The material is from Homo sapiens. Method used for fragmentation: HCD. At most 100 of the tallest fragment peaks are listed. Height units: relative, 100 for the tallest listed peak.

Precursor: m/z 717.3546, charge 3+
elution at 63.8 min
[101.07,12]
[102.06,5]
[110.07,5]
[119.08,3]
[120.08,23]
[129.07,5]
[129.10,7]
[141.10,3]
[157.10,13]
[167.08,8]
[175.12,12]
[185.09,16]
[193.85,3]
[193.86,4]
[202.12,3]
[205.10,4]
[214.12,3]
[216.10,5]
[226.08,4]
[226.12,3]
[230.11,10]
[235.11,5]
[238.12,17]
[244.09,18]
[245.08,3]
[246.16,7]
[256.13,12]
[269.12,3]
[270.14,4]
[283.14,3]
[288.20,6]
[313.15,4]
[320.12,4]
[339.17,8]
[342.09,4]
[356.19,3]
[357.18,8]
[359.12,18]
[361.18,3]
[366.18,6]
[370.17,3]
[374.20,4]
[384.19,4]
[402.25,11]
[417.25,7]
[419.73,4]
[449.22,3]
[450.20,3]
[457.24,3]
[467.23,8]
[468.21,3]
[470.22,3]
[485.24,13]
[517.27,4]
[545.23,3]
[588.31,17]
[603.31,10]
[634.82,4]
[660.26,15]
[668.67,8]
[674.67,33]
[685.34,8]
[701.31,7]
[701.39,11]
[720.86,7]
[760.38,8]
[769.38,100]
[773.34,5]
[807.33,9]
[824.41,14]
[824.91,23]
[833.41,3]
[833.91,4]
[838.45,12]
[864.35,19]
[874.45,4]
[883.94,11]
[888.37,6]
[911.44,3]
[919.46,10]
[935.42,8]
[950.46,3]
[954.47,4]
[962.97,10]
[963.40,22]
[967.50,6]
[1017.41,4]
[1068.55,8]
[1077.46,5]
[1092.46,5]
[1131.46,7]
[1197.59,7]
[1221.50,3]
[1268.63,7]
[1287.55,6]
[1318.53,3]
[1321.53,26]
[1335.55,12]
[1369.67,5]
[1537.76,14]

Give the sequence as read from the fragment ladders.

The precursor is at m/z 717.3546, its charge is 3+, and its neutral mass is 2149.042 Da.

y series, read from the C-terminus, starting from water plus a proton (19.018):
y1 175.12: +156.10 = R
y3 402.25: +227.13 = a gap that fits A + R, or L/I + N, or Q + V (order open)
y4 517.27: +115.02 = D
y5 588.31: +71.04 = A
y6 701.39: +113.08 = L/I
y7 838.45: +137.06 = H
y8 967.50: +129.05 = a gap consistent with E
y9 1068.55: +101.05 = T
y10 1197.59: +129.04 = E
y11 1268.63: +71.04 = A
y12 1369.67: +101.04 = T
y14 1537.76: +168.09 = a gap that fits A + P (order open)
Going from the last y ion to the whole peptide (MH+): 612.29 = a stretch that the mass alone does not identify

From a start of one proton (1.007), the b ions read from the N-terminal end:
b? 129.07: +128.06 = a gap that fits Q, or A + G (order open)
b? 226.12: +97.05 = P
b? 313.15: +87.03 = S
b? 384.19: +71.04 = A
b? 485.24: +101.05 = T

Given the precursor mass, the b ion at 485.24 and the y ion at 1537.76 break bonds that are 128.06 apart: Q

Together the steps give [128.06]PSATQ[168.09]TAET[129.05]HLAD[227.13]R, with each open stretch written as its mass. L stands for leucine or isoleucine, which have the same mass.

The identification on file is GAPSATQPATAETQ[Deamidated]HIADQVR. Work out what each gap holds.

128.06 Da is GA, whose residues add up to 128.059.
168.09 Da is PA, whose residues add up to 168.090.
129.05 Da is Q[Deamidated], whose residues add up to 129.043.
227.13 Da is QV, whose residues add up to 227.127.
Whole peptide: calculated 2149.040 Da, measured 2149.042.

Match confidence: 0.99
Assignments:
y(14)++	769.38
y(19)+++	674.67
y(15)-NH3++	824.91
internal DQ	244.09
y(5)	588.31
internal APS-H2O	238.12
internal PS	185.09
y(14)	1537.76
y(15)-H2O++	824.41
b(6)	485.24
internal PS-CO	157.10
y(1)	175.12
y(7)	838.45
internal APS	256.13
a(2)	101.07
y(16)++	883.94
y(6)	701.39
y(3)	402.25
internal TQ	230.11
y(18)++	962.97
y(17)++	919.46
internal PSAT	357.18
internal PS-H2O	167.08
y(14)-H2O++	760.38
b(6)-H2O	467.23
y(12)++	685.34
y(9)	1068.55
y(10)	1197.59
y(13)++	720.86
y(11)	1268.63
b(5)-H2O	366.18
y(8)	967.50
y(12)	1369.67
internal DQ-CO	216.10
immonium H	110.07
b(2)	129.07
immonium E	102.06
y(15)++ isotope	833.91
y(4)	517.27
y(7)++	419.73
b(5)	384.19
y(11)++	634.82
b(4)	313.15
internal PAT	270.14
internal PATAE	470.22
a(6)	457.24
a(5)	356.19
b(3)	226.12
y(15)++	833.41
internal TQ-CO	202.12